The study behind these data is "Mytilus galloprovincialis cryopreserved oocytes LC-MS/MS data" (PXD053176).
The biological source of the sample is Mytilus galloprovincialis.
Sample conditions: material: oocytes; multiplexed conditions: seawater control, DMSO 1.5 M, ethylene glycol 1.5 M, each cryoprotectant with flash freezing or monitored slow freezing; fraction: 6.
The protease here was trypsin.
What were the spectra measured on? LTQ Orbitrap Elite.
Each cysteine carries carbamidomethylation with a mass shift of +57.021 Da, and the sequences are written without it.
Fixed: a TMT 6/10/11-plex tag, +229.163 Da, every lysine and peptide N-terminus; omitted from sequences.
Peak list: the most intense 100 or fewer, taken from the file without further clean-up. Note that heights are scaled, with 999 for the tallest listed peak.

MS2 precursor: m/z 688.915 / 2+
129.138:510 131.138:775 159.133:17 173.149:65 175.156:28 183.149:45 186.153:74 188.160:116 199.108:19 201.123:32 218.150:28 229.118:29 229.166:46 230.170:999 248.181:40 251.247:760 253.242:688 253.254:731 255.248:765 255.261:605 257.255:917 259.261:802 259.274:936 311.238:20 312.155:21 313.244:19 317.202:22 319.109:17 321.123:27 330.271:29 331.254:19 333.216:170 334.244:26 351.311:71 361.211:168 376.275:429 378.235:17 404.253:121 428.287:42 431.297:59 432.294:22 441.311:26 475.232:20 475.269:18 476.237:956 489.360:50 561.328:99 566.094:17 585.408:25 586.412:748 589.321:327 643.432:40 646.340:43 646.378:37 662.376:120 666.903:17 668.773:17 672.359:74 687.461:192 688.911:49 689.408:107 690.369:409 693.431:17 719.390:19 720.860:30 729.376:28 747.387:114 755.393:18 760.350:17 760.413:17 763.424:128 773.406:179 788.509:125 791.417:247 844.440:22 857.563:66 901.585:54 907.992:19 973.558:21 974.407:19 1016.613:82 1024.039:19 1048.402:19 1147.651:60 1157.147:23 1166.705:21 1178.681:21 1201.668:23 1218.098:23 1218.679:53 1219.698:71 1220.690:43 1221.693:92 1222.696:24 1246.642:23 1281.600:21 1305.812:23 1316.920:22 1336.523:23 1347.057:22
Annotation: 376.275 [y1+ +K], 489.360 [y2+ +I], 586.412 [y3+ +P], 788.509 [y5+ +TT], 901.585 [y6+ +L], 1016.613 [y7+ +D], 361.211 [b1+ +M], 476.237 [b2+ +D], 589.321 [b3+ +L], 791.417 [b5+ +TT], 672.359 [b4-H2O+], 773.406 [b5-H2O+], 333.216 [a1+], 561.328 [a3+], 763.424 [a5+], 688.911 [precursor++], 230.170 [intact tag], 129.138 [reporter], 131.138 [reporter]
Sequence: MDLTTPIK
Confidence in the match: confident, 99%
Modifications: only the fixed ones
Molecular formula: C56[13C]8H111N11[15N]2O17S
Share of listed intensity explained: 40%
Bond coverage: 6 of 7
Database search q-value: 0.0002
Precursor neutral mass: 1375.815 Da
Order not fixed by the main ion series: none